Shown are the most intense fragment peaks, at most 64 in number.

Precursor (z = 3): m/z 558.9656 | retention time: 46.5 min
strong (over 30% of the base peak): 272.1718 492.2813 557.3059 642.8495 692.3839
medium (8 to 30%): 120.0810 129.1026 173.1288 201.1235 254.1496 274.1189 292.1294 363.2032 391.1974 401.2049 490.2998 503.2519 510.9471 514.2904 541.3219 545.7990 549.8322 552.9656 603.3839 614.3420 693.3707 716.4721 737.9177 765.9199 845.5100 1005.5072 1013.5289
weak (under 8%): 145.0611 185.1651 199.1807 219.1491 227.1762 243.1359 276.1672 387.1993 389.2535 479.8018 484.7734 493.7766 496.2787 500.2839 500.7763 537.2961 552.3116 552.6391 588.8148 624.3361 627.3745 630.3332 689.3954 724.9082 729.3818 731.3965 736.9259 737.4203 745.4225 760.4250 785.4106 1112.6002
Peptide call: GSFVGNISKDLGLDPR
How sure: very strong
Lower-ranked matches: none close
Molecular formula: C73H119N21O24
Theoretical neutral mass: 1673.8737 Da
Mass error: +0.8 ppm
Intensity explained: 54%
Bonds covered: 11 of 15
Fragment matches: 120.0810: F immonium | 145.0611: b2 | 173.1288: int IS-CO | 201.1235: int IS | 272.1718: y2 | 274.1189: b3-H2O | 292.1294: b3 | 363.2032: a4 | 387.1993: y3 | 391.1974: b4 | 500.2839: y4 | 500.7763: y9 2+ | 503.2519: b10 2+ | 510.9471: y14 3+ | 552.9656: precursor-H2O 3+ | 557.3059: y5 | 614.3420: y11 2+ | 642.8495: y12 2+ | 692.3839: y13 2+ | 765.9199: y14 2+ | 785.4106: y7 | 1005.5072: b10

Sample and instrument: Conditions of this sample: run type: standard. Fragmentation mode: HCD. These are synthetic peptides, not a digest.